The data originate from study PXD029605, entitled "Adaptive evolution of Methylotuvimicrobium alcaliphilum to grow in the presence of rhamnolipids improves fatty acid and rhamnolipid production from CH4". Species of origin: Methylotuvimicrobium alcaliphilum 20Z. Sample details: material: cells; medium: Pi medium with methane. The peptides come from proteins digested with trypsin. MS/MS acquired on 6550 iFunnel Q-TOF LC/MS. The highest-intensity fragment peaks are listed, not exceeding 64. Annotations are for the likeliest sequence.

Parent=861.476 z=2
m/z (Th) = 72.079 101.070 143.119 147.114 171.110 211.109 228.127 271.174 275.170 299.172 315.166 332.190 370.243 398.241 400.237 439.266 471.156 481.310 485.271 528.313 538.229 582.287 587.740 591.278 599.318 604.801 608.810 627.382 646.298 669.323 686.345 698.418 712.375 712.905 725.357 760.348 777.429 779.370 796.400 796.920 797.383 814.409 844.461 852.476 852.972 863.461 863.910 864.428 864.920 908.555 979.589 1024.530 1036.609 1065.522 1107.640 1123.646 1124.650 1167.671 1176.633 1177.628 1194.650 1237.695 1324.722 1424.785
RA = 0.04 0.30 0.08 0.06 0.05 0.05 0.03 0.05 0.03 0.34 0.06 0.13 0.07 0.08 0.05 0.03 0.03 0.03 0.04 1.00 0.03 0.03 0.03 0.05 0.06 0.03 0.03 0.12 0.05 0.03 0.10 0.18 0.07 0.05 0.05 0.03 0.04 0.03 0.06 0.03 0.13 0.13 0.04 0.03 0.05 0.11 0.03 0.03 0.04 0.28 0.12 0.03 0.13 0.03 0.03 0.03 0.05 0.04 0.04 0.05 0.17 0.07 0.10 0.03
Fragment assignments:
* 147.114 = y1
* 275.170 = y2
* 332.190 = y3
* 528.313 = y5
* 627.382 = y6
* 698.418 = y7
* 908.555 = y9
* 979.589 = y10
* 1036.609 = y11
* 1123.646 = y12
* 1237.695 = y13
* 1324.722 = y14
* 171.110 = b2
* 299.172 = b3
* 398.241 = b4
* 485.271 = b5
* 599.318 = b6
* 686.345 = b7
* 814.409 = b9
* 1024.530 = b11
* 1194.650 = b13
* 315.166 = y3-NH3
* 582.287 = b6-NH3
* 669.323 = b7-NH3
* 725.357 = b8-H2O
* 796.400 = b9-H2O
* 797.383 = b9-NH3
* 1176.633 = b13-H2O
* 1177.628 = b13-NH3
* 143.119 = a2
* 271.174 = a3
* 370.243 = a4
* 852.476 = precursor-H2O²⁺
* 852.972 = precursor-NH3²⁺
* 72.079 = imm. V
* 101.070 = imm. Q
Call: GLQVSNSGAPIAVPVGQK - 0.99
Monoisotopic mass: 1720.9472 Da | Bonds covered: 14 of 17 | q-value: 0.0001